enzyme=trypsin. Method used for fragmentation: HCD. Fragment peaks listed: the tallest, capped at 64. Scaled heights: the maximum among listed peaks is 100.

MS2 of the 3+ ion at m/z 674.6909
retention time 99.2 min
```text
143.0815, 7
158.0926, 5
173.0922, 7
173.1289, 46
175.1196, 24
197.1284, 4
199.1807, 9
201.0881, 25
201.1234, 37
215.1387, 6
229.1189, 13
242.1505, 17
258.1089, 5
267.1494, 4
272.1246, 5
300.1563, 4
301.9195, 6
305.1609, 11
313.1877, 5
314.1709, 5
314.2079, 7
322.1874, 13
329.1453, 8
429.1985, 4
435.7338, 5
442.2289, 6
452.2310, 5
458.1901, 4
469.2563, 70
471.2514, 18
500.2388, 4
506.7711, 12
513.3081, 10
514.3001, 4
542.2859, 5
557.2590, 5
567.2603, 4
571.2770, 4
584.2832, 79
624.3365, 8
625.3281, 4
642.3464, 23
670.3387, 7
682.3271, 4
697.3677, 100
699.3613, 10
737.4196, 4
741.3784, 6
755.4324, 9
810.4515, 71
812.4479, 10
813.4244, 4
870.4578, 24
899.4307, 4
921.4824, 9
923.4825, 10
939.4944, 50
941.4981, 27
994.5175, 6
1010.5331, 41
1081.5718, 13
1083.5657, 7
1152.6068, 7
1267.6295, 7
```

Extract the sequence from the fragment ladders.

Precursor m/z 674.6909, charge 3+, neutral mass 2021.051 Da.

y series, C-terminal end first, starting from the mass of water plus a proton (19.018):
y1 175.1196: +156.1018 = R
y2 322.1874: +147.0678 = F
y3 469.2563: +147.0689 = F
y4 584.2832: +115.0269 = D
y5 697.3677: +113.0845 = L/I
y6 810.4515: +113.0838 = L/I
y7 939.4944: +129.0429 = E
y8 1010.5331: +71.0387 = A
y9 1081.5718: +71.0387 = A
y10 1152.6068: +71.0350 = A
y11 1267.6295: +115.0227 = D
Remainder from the last y ion to MH+: 754.43 = a stretch of undetermined residues

Starting from a proton (1.007), the b series reads from the N-terminus:
b2 201.1234: +200.1161 = perhaps L/I + S, or T + V (order unknown)
b3 314.2079: +113.0845 = L/I
b5 513.3081: +199.1002 = perhaps A + Q (order unknown)
b6 642.3464: +129.0383 = E
b7 755.4324: +113.0860 = L/I
b8 870.4578: +115.0254 = D
b9 941.4981: +71.0403 = A
b11 1083.5657: +142.0676 = possibly A + A

The steps fix {200.1161}L{199.1002}ELDAAAELLDFFR, where a mass stands for residues that they leave open. Mass does not tell L from I, so L stands for either.

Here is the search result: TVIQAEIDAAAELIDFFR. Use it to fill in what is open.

200.1161: TV, 200.116 by calculation
199.1002: QA, 199.096 by calculation
The whole peptide comes to 2021.047 Da, against 2021.051 measured.

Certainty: 99%
Assigned peaks: 143.0815 (internal AA); 158.0926 (y1-NH3); 173.0922 (internal AE-CO); 173.1289 (a2); 175.1196 (y1); 201.0881 (internal AE); 201.1234 (b2); 229.1189 (internal ID); 242.1505 (internal IQ); 258.1089 (internal DAA); 272.1246 (internal AAE); 300.1563 (internal IDA); 305.1609 (y2-NH3); 313.1877 (internal IQA); 314.1709 (internal AEI); 314.2079 (b3); 322.1874 (y2); 329.1453 (internal QAE); 429.1985 (internal AEID); 442.2289 (internal IQAE); 452.2310 (y3-NH3); 469.2563 (y3); 513.3081 (b5); 567.2603 (y4-NH3); 584.2832 (y4); 624.3365 (b6-H2O); 642.3464 (b6); 697.3677 (y5); 737.4196 (b7-H2O); 755.4324 (b7); 810.4515 (y6); 870.4578 (b8); 921.4824 (y7-H2O); 923.4825 (b9-H2O); 939.4944 (y7); 941.4981 (b9); 994.5175 (b10-H2O); 1010.5331 (y8); 1081.5718 (y9); 1083.5657 (b11); 1152.6068 (y10); 1267.6295 (y11)